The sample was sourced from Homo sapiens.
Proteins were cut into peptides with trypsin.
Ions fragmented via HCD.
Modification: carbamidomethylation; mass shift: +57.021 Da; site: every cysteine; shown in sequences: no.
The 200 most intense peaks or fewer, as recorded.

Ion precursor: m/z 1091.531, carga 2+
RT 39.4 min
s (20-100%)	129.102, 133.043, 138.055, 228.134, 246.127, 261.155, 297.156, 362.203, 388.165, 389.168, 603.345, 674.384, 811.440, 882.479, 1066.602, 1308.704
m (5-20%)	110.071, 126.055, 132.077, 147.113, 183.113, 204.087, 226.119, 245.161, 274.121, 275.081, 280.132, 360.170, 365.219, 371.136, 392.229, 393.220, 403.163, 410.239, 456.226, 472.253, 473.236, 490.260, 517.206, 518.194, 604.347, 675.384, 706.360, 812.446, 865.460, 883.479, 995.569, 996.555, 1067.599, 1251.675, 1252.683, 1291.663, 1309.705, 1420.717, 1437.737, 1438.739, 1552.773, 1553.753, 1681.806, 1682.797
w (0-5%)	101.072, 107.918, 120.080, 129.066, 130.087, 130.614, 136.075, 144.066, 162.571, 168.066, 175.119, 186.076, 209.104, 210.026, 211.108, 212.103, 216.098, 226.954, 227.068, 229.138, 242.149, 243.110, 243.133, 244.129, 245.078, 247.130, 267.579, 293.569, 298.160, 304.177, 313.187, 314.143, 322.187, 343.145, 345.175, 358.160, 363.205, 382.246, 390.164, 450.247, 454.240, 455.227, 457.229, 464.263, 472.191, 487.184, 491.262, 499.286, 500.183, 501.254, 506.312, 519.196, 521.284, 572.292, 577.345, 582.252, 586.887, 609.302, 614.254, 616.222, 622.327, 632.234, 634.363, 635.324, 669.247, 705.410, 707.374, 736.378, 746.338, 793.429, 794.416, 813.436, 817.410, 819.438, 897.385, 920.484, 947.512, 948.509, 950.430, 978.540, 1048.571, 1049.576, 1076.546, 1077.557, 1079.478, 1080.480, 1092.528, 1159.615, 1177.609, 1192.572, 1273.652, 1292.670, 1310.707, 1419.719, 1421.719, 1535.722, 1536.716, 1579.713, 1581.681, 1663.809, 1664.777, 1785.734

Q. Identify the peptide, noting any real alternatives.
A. LNCIEDEGGQALAHALQTNK
P(correct): 0.99

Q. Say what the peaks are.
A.
147.113 → y1+
261.155 → y2+
362.203 → y3+
490.260 → y4+
603.345 → y5+
674.384 → y6+
811.440 → y7+
882.479 → y8+
995.569 → y9+
1066.602 → y10+
1251.675 → y12+
1308.704 → y13+
1437.737 → y14+
1552.773 → y15+
1681.806 → y16+
228.134 → b2+
388.165 → b3+
501.254 → b4+
1579.713 → b15+
129.102 → y1-H2O+
130.087 → y1-NH3+
244.129 → y2-NH3+
345.175 → y3-NH3+
472.253 → y4-H2O+
473.236 → y4-NH3+
793.429 → y7-H2O+
794.416 → y7-NH3+
865.460 → y8-NH3+
978.540 → y9-NH3+
1291.663 → y13-NH3+
1419.719 → y14-H2O+
1420.717 → y14-NH3+
1663.809 → y16-H2O+
1664.777 → y16-NH3+
211.108 → b2-NH3+
371.136 → b3-NH3+
746.338 → b14-NH3++
360.170 → a3+
209.104 → internal AH
216.098 → internal TN
227.068 → internal ED-H2O
242.149 → internal LQ
243.110 → internal GGQ
243.133 → internal IE
245.078 → internal ED
246.127 → internal CI-CO
274.121 → internal CI
275.081 → internal NC
313.187 → internal QAL
314.143 → internal GGQA
322.187 → internal LAH
358.160 → internal IED
403.163 → internal CIE
450.247 → internal HALQ
517.206 → internal NCIE
518.194 → internal CIED
101.072 → Imm-Q
110.071 → Imm-H
133.043 → Imm-C(cam)
229.138 → b2+ 13C
247.130 → internal CI-CO 13C
363.205 → y3+ 13C
389.168 → b3+ 13C
491.262 → y4+ 13C
519.196 → internal CIED 13C
604.347 → y5+ 13C
675.384 → y6+ 13C
812.446 → y7+ 13C
883.479 → y8+ 13C
1067.599 → y10+ 13C
1252.683 → y12+ 13C
1292.670 → y13-NH3+ 13C
1309.705 → y13+ 13C
1310.707 → y13+ 13C2
1421.719 → y14-NH3+ 13C
1438.739 → y14+ 13C
1682.797 → y16+ 13C

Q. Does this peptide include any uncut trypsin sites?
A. Count: 0.

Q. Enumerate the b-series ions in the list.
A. b2, b3, b4 and b15.

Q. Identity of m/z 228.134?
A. The peak at m/z 228.134 is the ion b2+, which here means the first 2 residues (LN), charge 1+.

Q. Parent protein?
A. Dynein regulatory complex subunit 5 (TCTE1, Q5JU00), residues 371 to 390.